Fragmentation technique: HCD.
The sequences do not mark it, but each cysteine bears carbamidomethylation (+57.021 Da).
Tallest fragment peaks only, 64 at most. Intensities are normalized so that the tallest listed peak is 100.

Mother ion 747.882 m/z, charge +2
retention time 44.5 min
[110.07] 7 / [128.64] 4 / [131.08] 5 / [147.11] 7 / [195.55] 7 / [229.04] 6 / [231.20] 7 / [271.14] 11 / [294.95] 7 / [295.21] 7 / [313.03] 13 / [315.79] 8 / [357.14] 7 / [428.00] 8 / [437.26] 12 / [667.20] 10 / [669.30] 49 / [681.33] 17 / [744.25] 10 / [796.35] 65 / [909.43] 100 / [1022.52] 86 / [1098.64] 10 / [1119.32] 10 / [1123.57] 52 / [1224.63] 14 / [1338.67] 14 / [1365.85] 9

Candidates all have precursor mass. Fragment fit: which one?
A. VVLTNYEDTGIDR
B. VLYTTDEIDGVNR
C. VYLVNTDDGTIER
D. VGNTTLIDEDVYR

Option: D; peptide: VGNTTLIDEDVYR.

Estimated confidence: 99%
Annotated peaks: 271.14 is b3, 437.26 is y3, 681.33 is y5, 796.35 is y6, 909.43 is y7, 1022.52 is y8, 1123.57 is y9, 1224.63 is y10, 1338.67 is y11